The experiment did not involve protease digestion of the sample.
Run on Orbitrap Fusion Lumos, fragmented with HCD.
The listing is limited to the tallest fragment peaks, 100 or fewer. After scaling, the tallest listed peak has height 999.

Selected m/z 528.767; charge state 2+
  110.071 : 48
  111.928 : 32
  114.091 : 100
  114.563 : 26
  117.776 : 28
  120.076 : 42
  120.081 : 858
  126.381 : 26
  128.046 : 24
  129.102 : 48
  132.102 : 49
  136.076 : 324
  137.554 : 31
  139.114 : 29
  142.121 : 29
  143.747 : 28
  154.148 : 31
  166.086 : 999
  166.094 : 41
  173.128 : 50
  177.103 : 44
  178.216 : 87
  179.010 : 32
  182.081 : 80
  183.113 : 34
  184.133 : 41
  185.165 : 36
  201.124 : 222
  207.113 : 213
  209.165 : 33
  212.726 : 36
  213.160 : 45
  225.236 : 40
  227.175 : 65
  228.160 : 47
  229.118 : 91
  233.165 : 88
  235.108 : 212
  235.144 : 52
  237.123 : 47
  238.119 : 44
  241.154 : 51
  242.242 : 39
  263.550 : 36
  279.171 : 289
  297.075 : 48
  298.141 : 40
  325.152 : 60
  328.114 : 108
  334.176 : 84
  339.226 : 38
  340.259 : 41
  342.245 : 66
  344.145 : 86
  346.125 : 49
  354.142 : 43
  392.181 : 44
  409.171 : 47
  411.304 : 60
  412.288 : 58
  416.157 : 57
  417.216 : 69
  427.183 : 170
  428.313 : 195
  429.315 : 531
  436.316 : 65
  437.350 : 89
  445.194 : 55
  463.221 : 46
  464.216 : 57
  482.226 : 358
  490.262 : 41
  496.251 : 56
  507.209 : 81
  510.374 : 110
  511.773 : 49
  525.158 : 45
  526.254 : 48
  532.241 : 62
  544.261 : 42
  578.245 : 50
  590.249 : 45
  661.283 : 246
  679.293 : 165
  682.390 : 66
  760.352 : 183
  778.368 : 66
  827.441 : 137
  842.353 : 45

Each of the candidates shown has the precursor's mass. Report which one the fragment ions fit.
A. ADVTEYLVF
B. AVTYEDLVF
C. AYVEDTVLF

Choice C, AYVEDTVLF. The number of matched b and y ions is 2 for A, 2 for B and 8 for C.

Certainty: 0.99
Peak annotations:
120.081	imm F
136.076	imm Y
166.086	y1
173.128	int. TV-28
183.113	int. TV-18
185.165	int. VL-28
201.124	int. TV
207.113	a2
213.160	int. VL
229.118	int. VE
235.108	b2
279.171	y2
328.114	int. EDT-18
334.176	b3
344.145	int. VED
346.125	int. EDT
392.181	int. YVE
445.194	int. VEDT
463.221	b4
507.209	int. YVED
578.245	b5
661.283	b6-18
679.293	b6
760.352	b7-18
778.368	b7